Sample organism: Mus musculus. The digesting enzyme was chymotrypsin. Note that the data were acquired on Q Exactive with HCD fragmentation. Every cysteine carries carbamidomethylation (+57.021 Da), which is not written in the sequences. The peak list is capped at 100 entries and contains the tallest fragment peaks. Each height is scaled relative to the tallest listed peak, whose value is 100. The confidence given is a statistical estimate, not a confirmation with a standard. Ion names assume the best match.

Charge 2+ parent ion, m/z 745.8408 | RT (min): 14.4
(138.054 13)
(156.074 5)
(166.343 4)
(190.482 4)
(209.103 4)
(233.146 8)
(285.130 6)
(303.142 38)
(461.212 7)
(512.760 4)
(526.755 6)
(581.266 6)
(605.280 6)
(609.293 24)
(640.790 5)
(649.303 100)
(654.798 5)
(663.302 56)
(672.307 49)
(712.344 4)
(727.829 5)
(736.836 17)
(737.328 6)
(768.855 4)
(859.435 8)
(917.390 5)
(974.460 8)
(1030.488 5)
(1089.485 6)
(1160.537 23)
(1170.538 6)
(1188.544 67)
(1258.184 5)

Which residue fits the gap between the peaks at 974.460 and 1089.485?
That is a gap of 115.025, so it matches aspartate (D) (residue mass 115.027).

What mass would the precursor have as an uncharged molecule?
Computed: 1489.667 Da. Method: (m/z − 1.00728) × 2.

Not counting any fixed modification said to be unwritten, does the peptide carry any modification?
None.

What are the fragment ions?
m/z 209.103: AH internal
m/z 303.142: y2+
m/z 461.212: y4+
m/z 609.293: y10++
m/z 663.302: b12++
m/z 736.836: precursor-H2O++
m/z 737.328: precursor-NH3++
m/z 859.435: y7+
m/z 917.390: b8+
m/z 974.460: y8+
m/z 1089.485: y9+
m/z 1160.537: a11+
m/z 1170.538: b11-H2O+
m/z 1188.544: b11+

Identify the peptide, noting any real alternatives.
SADKDDREISAHF
Assignment confidence: 99%

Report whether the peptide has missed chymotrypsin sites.
No, none.

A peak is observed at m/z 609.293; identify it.
The ion at m/z 609.293 is y10++, corresponding to the last 10 residues (KDDREISAHF), charge 2+.

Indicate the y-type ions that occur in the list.
y2, y4, y7, y8, y9 and y10.

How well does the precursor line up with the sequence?
The computed m/z is 745.8471; the error is therefore -8.5 ppm.